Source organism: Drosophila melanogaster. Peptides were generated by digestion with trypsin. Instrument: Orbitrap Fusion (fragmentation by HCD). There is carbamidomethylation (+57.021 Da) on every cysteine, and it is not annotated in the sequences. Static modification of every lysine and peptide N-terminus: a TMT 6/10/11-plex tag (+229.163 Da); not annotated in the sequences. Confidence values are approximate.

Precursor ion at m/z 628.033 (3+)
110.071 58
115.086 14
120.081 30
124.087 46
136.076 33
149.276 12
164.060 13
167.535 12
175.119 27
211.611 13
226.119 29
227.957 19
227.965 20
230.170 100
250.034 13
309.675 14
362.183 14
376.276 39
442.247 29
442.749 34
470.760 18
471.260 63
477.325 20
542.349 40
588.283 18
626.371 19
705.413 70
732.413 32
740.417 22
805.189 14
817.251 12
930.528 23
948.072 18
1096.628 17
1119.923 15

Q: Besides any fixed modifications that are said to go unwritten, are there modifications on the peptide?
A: No reportable modification.

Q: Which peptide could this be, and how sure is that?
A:
  QALYPQLVNSYK - 99%

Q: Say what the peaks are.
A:
cleaved tag	230.17
b4	705.41
b3	542.35
y1	376.28
immonium Y	136.08
b6	930.53
y4	740.42
y3	626.37

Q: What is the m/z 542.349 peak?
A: It is b3 at m/z 542.349: the first 3 residues (QAL), charge 1+.

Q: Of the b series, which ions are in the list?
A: b3, b4 and b6.

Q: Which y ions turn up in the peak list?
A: y1, y3 and y4.